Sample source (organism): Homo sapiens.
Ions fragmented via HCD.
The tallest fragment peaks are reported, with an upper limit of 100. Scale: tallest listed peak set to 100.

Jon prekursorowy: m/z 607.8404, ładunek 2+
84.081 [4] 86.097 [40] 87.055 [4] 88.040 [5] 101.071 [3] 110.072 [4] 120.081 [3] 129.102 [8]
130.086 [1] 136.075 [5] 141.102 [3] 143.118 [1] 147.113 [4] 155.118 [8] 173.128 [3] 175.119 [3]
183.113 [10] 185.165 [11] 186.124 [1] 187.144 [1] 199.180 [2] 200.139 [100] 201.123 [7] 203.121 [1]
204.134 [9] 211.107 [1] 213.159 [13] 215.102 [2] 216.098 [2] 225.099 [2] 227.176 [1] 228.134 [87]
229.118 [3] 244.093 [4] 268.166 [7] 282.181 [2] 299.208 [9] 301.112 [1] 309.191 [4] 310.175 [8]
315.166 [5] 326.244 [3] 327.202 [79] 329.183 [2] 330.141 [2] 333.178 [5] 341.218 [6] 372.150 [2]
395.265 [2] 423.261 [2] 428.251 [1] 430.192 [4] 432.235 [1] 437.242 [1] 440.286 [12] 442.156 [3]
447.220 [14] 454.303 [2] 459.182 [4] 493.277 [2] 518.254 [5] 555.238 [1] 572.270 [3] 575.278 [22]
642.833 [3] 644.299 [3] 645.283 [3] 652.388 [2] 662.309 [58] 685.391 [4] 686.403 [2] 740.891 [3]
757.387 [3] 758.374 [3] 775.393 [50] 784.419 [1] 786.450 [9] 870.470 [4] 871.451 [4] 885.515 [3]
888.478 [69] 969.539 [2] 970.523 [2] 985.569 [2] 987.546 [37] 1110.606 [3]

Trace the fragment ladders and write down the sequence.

A precursor at m/z 607.8404 with charge 2+ means a neutral mass of 1213.666 Da.

From a start of water plus a proton (19.018), the y ions read from the C-terminal end:
y1 147.113: +128.095 = K
y2 204.134: +57.021 = G
y3 333.178: +129.044 = E
y4 447.220: +114.042 = N
y5 518.254: +71.034 = A
y6 575.278: +57.024 = G
y7 662.309: +87.031 = S
y8 775.393: +113.084 = L/I
y9 888.478: +113.085 = L/I
y10 987.546: +99.068 = V
MH+ minus the last y ion: 227.13 = a gap that may be A + R, or L/I + N, or Q + V (this step gives no order)

We read the b series from the N-terminus, starting from a proton (1.007):
b2 228.134: +227.127 = a gap that may be A + R, or L/I + N, or Q + V (this step gives no order)
b3 327.202: +99.068 = V
b4 440.286: +113.084 = L/I

Sequence with mass gaps: <gap 227.127>VLLSGANEGK. L is written for L/I.

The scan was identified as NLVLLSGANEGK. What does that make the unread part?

Gap 227.127 -> NL (227.127)
Peptide mass: 1213.667 Da (calculated).

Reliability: almost certain, 99%
Assignments: {"200.139": "a2", "228.134": "b2", "327.202": "b3", "888.478": "y9", "662.309": "y7", "775.393": "y8", "86.097": "imm L/I", "987.546": "y10", "575.278": "y6", "447.220": "y4", "213.159": "internal LV", "440.286": "b4", "185.165": "internal LV-CO", "183.113": "internal LS-H2O", "204.134": "y2", "299.208": "a3", "129.102": "y1-H2O", "310.175": "b3-NH3", "201.123": "internal LS", "333.178": "y3", "315.166": "y3-H2O", "518.254": "y5", "430.192": "y4-NH3", "870.470": "y9-H2O", "309.191": "b3-H2O", "84.081": "imm K-NH3", "87.055": "a1", "871.451": "y9-NH3", "244.093": "internal NE", "147.113": "y1", "326.244": "internal LVL", "757.387": "y8-H2O", "645.283": "y7-NH3", "644.299": "y7-H2O", "758.374": "y8-NH3", "173.128": "internal LS-CO", "216.098": "internal SGA", "199.180": "internal LL-CO", "969.539": "y10-H2O", "423.261": "b4-NH3", "372.150": "internal GANE", "970.523": "y10-NH3", "329.183": "internal LSGA", "330.141": "internal SGAN", "211.107": "b2-NH3", "301.112": "internal NEG", "227.176": "internal LL", "130.086": "y1-NH3", "186.124": "y2-H2O"}